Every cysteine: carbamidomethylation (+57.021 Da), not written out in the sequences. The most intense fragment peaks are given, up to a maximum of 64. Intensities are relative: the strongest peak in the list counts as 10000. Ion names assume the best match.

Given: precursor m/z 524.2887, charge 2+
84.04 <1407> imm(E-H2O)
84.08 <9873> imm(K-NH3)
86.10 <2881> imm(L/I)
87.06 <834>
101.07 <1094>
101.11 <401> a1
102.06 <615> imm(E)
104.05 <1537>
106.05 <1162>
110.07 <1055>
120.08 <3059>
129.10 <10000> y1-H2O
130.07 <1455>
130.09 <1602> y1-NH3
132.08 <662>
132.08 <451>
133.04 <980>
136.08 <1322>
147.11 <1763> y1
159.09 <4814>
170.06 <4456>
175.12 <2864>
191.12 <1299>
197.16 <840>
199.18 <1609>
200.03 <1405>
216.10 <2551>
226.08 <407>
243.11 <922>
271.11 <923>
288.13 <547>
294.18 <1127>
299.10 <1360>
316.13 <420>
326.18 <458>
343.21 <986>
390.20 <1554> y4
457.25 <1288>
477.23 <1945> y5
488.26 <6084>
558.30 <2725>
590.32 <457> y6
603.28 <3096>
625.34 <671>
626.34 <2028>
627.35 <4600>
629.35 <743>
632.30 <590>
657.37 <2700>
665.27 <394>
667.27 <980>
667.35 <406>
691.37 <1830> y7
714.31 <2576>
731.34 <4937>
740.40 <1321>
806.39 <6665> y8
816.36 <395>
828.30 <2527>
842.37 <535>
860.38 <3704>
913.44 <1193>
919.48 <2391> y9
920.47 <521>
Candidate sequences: {"KIDTLSGGEK": 0.95}
Modified residues: none; Molecular formula: C44H78N12O17; Theoretical neutral mass: 1046.5608 Da; Precursor error: +2.0 ppm; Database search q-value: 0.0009; Source protein: ABC transporter ATP-binding protein (FUT82_04120, A0A0B7GWX4); Position in protein: 130-139; Neutral mass: 1046.563 Da; Order not shown by the fragments: G7-E9
Likely co-fragmented peptide: WEQDGQQR, 2+, precursor 523.74. Ions: y1 at 175.12, b2 at 316.13, y4 at 488.26, y5 at 603.28, y6 at 731.34, y7 at 860.38

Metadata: Proteolysis: trypsin. Run on Q Exactive.